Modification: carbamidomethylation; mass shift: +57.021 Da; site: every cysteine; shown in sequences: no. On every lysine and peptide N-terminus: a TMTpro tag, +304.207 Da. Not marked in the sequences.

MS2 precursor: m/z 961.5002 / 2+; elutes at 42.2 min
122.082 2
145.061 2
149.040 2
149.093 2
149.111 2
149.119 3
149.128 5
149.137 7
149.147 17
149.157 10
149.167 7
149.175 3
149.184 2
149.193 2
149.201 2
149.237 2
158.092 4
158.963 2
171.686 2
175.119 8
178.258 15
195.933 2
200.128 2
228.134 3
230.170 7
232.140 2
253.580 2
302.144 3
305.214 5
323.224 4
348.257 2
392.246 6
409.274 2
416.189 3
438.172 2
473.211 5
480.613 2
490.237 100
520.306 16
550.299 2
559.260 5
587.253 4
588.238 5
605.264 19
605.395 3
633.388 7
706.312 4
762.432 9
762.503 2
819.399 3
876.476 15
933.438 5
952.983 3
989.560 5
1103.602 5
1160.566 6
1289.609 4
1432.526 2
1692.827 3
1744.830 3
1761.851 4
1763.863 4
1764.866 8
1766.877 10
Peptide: SQIENINLTN[+0.9840]GNSGR
ID confidence: very high, 99%
Chemical formula: C72[13C]7H133N23[15N]2O30
Calculated mass: 1920.9826 Da
Share of listed intensity explained: 62%
Bond coverage: 12 of 14
From protein: Leiomodin-2 (Lmod2, Q3UHZ5)
Organism: Mus musculus
Measured neutral mass: 1920.986 Da
Order not fixed by the main ion series: G11-S13
Identified fragments: {"145.061": "SG internal", "158.092": "y1-NH3", "175.119": "y1", "228.134": "NI internal", "232.140": "y2", "302.144": "y3-NH3", "305.214": "cleaved tag", "392.246": "b1", "416.189": "y4-NH3", "473.211": "y5-NH3", "490.237": "y5", "520.306": "b2", "587.253": "y6-H2O", "588.238": "y6-NH3", "605.264": "y6", "605.395": "a3", "633.388": "b3", "706.312": "y7", "762.432": "b4", "819.399": "y8", "876.476": "b5", "933.438": "y9", "952.983": "p-NH3^2", "989.560": "b6", "1103.602": "b7", "1160.566": "y11", "1289.609": "y12"}

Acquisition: The biological source of the sample is Mus musculus. Sample details: material: heart. The protease used was trypsin. Fragmentation by HCD; spectra measured on Orbitrap Fusion Lumos.